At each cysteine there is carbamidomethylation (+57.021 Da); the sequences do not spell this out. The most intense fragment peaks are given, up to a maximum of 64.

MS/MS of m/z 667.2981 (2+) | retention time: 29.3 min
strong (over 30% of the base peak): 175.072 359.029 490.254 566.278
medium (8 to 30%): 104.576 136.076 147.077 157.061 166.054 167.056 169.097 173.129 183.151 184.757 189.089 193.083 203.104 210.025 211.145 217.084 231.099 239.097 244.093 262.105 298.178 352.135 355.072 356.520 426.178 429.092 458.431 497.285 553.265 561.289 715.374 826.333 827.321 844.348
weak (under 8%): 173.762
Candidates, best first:
* TDEGNAGQAPLSSS 0.90
Chemical formula: C52H84N16O25; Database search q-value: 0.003
Peak annotations: 175.072 [y2-H2O], 189.089 [a2], 193.083 [y2], 217.084 [b2], 262.105 [y3-H2O], 298.178 [internal PLS], 490.254 [y5], 561.289 [y6], 826.333 [b9-H2O], 827.321 [b9-NH3], 844.348 [b9]

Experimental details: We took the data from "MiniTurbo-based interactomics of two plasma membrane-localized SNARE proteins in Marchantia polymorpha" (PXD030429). The biological source of the sample is Marchantia polymorpha. enzyme=trypsin. MS instrument: Q Exactive | fragmentation: HCD.